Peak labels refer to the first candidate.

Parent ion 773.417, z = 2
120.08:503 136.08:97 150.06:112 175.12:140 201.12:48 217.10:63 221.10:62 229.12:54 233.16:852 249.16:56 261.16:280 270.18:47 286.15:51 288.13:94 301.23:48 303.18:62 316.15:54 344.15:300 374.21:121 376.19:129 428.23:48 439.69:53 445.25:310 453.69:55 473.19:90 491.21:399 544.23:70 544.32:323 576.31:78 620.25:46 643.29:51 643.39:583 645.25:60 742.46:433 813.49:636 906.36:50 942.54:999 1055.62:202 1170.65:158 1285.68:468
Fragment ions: y1+ +R at 175.12; y2+ +Q at 303.18; y3+ +A at 374.21; y4+ +A at 445.25; y5+ +V at 544.32; y6+ +V at 643.39; y7+ +V at 742.46; y8+ +A at 813.49; y9+ +E at 942.54; y10+ +I at 1055.62; y11+ +D at 1170.65; y12+ +D at 1285.68; b2+ +FI at 261.16; b3+ +D at 376.19; b4+ +D at 491.21; y2-NH3+ at 286.15; y4-NH3+ at 428.23; a2+ at 233.16; internal ID-CO at 201.12; internal ID at 229.12; internal AVV at 270.18; internal IDD at 344.15; internal DDIE at 473.19; immonium F at 120.08
Leading candidate: FIDDIEAVVVAAQR
Confidence in the match: confident
Calculated monoisotopic mass: 1544.8199 Da | Explained intensity: 87% | Bonds covered: 12 of 13 | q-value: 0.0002 | Measured neutral mass: 1544.819 Da | Residues whose order the peaks leave open: F1-I2

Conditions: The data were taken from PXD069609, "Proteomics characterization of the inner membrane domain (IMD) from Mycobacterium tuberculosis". The sample was prepared from Mycobacterium tuberculosis TBR27. The sample: material: inner membrane domain fraction; medium: Middlebrook 7H9 with OADC. Digestion: trypsin. The instrument in this experiment was Q Exactive.